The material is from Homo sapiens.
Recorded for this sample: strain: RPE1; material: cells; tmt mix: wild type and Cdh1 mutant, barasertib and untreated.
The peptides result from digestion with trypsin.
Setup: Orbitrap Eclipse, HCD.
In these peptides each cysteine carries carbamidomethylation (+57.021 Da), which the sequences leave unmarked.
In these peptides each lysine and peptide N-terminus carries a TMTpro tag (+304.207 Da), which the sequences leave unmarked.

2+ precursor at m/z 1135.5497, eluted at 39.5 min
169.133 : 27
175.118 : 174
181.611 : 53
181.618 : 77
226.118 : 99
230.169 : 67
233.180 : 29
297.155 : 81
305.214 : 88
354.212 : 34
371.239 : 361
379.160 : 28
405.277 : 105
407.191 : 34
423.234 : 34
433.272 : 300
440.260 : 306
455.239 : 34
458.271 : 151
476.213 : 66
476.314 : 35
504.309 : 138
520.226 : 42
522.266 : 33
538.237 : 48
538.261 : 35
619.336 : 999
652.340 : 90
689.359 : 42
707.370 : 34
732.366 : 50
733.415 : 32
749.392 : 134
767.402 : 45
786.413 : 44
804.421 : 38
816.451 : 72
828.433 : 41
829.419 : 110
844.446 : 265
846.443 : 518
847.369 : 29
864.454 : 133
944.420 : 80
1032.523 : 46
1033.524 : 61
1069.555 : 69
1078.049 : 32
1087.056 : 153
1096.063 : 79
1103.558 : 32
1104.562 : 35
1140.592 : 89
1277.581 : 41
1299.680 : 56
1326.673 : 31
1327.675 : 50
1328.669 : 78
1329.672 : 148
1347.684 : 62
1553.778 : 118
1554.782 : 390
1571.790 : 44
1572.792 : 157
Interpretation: QADPQPQAWPPPDS[Phospho]PVR
Chance of being right: 0.99
PTMs: phosphorylation on S14; Chemical formula: C92[13C]7H150N25[15N]2O32P; Error: -0.2 ppm; Matched intensity: 66%; Bond coverage: 11 of 16; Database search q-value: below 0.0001; Taxon: Homo sapiens
Fragment annotation: 175.118 = y1+ | 226.118 = internal PQ | 297.155 = internal PQA | 305.214 = intact tag | 354.212 = y3-NH3+ | 371.239 = y3+ | 405.277 = a1+ | 407.191 = internal PPPD | 433.272 = b1+ | 440.260 = y4-H3PO4+ | 476.314 = a2+ | 504.309 = b2+ | 520.226 = y4-H2O+ | 522.266 = internal PQPQA | 538.237 = y4+ | 619.336 = b3+ | 652.340 = y6-H3PO4+ | 749.392 = y7-H3PO4+ | 816.451 = a5+ | 844.446 = b5+ | 846.443 = y8-H3PO4+ | 847.369 = y7+ | 944.420 = y8+ | 1032.523 = y9-H3PO4+ | 1069.555 = b7+ | 1103.558 = y10-H3PO4+ | 1104.562 = y10-H3PO4+ iso1 | 1140.592 = b8+ | 1326.673 = b9+ | 1327.675 = b9+ iso1 | 1328.669 = y12-H3PO4+ | 1553.778 = y14-H3PO4+